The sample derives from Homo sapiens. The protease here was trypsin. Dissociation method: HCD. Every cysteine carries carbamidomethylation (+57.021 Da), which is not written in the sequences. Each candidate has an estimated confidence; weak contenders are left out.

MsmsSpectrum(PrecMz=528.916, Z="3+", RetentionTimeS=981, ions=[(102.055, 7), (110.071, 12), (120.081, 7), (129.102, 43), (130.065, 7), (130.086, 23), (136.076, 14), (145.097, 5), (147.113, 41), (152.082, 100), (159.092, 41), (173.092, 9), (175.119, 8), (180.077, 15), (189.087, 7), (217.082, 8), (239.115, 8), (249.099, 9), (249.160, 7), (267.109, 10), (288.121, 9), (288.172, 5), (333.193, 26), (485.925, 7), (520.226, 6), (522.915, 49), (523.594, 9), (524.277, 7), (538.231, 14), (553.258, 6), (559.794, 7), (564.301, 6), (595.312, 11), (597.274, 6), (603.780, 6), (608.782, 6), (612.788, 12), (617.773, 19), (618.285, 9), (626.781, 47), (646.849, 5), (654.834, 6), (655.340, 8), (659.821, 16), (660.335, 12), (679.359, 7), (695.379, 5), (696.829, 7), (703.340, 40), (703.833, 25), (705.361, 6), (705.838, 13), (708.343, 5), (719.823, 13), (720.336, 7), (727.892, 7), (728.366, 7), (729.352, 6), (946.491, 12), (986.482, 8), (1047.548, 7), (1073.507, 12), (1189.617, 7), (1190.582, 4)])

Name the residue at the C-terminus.
Lysine [K].

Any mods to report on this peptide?
Yes (acetylation on the N-terminus).

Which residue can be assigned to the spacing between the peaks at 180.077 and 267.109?
The difference is 87.032, which corresponds to serine (S), residue mass 87.032.

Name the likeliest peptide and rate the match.
[+42.0106]-HSEAATAQREEWK 99%

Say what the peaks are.
147.11 is y1 +K, 333.19 is y2 +W, 595.31 is y10++, 659.82 is y11++ +E, 703.34 is y12++ +S, 180.08 is b1 +[+42.0106]-H, 267.11 is b2 +S, 538.23 is b5 +EAA, 626.78 is b11++, 719.82 is b12++ +W, 129.10 is y1-H2O, 130.09 is y1-NH3, 249.10 is b2-H2O, 553.26 is b10-H2O++, 617.77 is b11-H2O++, 152.08 is a1, 239.12 is a2, 522.92 is precursor-H2O+++, 145.10 is AT-CO internal, 173.09 is AT internal, 189.09 is SE-CO internal, 217.08 is SE internal, 288.12 is SEA internal, 102.06 is imm E, 110.07 is imm H, 159.09 is imm W

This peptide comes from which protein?
Heterogeneous nuclear ribonucleoprotein D0 (HNRNPD, Q14103), residues 86 to 98.

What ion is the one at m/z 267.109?
m/z 267.109: b2, the first 2 residues (HS), charge 1+.

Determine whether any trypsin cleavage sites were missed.
Missed cleavages: 1; C-terminal to R9.